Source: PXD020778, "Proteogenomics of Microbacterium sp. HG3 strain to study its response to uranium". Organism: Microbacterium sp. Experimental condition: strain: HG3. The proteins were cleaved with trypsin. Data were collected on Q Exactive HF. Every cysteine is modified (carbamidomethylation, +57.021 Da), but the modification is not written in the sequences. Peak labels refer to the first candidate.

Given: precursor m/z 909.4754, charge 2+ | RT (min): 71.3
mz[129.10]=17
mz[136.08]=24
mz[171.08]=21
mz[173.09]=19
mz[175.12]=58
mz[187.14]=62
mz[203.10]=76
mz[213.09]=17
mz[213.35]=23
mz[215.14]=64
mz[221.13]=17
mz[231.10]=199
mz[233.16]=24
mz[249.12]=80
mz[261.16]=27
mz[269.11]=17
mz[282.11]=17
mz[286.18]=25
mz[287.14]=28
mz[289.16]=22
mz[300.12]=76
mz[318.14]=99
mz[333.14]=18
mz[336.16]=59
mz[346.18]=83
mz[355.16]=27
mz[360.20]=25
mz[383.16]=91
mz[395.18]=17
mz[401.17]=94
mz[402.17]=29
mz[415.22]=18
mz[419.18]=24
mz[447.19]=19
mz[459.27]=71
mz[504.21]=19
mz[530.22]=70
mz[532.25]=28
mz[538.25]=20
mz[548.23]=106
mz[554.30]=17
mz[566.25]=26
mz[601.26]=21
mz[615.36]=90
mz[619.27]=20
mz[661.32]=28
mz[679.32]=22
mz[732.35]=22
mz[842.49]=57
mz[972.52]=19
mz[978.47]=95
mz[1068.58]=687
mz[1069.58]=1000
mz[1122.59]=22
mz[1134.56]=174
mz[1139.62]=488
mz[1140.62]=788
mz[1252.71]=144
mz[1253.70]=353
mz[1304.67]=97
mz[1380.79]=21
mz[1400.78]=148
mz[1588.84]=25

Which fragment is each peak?
y1 175.12, y3 289.16, y4 346.18, y5 459.27, y7 615.36, y9 842.49, y11 1068.58, y12 1139.62, y13 1252.71, b2 231.10, b4 419.18, b5 566.25, b6 679.32, y12-NH3 1122.59, b2-H2O 213.09, b3-H2O 300.12, b4-H2O 401.17, b5-H2O 548.23, b6-H2O 661.32, b7-H2O 732.35, a2 203.10, a5 538.25, int STF 336.16, int PEQ 355.16

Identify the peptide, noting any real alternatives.
1. TESTFIAPEQVGVLGGGR, 99%

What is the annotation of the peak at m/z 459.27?
Ion y5 is the peak at m/z 459.27: the last 5 residues (LGGGR), charge 1+.